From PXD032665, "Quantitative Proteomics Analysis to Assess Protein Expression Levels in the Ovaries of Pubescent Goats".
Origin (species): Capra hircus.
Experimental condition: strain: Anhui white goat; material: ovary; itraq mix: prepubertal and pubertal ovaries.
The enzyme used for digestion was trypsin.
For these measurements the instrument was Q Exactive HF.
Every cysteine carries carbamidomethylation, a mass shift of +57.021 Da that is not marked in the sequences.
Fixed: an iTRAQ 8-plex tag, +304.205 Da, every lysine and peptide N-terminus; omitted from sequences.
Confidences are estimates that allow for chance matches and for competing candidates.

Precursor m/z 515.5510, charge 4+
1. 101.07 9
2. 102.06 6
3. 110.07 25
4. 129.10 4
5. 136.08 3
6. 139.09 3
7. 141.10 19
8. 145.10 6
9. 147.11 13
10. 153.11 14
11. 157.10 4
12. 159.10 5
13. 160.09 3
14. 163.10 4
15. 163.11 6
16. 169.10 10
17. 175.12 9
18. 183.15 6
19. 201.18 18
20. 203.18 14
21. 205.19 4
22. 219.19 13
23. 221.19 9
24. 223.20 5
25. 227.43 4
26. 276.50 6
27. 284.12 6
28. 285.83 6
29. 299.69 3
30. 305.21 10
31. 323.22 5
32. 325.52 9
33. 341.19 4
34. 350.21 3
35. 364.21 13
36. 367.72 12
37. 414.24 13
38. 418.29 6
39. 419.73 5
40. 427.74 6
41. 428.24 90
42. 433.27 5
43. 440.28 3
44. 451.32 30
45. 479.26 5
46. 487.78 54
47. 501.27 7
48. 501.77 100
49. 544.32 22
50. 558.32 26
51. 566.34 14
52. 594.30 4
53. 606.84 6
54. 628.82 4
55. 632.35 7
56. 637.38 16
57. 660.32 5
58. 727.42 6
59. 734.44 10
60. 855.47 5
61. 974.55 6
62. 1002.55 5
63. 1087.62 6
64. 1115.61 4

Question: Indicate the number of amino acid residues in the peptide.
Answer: A total of 12 residues.

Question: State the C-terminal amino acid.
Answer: Residue: lysine (K).

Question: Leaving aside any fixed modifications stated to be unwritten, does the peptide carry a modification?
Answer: Nope.

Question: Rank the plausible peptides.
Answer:
#1 RHEQFIPIPADK [0.99]

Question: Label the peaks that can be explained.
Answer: 101.07 is imm. Q; 102.06 is imm. E; 110.07 is imm. H; 169.10 is int PA; 284.12 is int PAD; 285.83 is b4+++; 299.69 is b2++; 364.21 is b3++; 367.72 is y4++; 419.73 is b4-NH3++; 428.24 is b4++; 451.32 is y1; 501.77 is b5++; 558.32 is b6++; 566.34 is y2; 606.84 is b7++; 637.38 is y3; 727.42 is b3; 734.44 is y4; 855.47 is b4; 974.55 is a5; 1002.55 is b5; 1115.61 is b6